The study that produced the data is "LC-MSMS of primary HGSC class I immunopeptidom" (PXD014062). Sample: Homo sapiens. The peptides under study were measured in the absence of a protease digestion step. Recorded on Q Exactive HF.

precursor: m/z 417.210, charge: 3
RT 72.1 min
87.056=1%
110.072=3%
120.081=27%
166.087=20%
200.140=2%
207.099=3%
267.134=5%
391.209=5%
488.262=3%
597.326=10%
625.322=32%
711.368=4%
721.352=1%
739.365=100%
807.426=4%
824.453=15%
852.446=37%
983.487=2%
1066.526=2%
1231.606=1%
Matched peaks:
166.087  y1
267.134  y2
391.209  b3
488.262  b4
625.322  b5
739.365  b6
852.446  b7
983.487  b8
721.352  b6-H2O
1066.526  b9-H2O
597.326  a5
711.368  a6
824.453  a7
87.056  imm N
110.072  imm H
120.081  imm F
Possible sequences:
* RAYPHNLMTF (high)
Mods: none
Chemical formula: C57H84N16O14S
Monoisotopic mass: 1248.6074 Da
Matched intensity: 96%
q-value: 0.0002
Precursor neutral mass: 1248.608 Da
Residues the ladder does not order: R1-Y3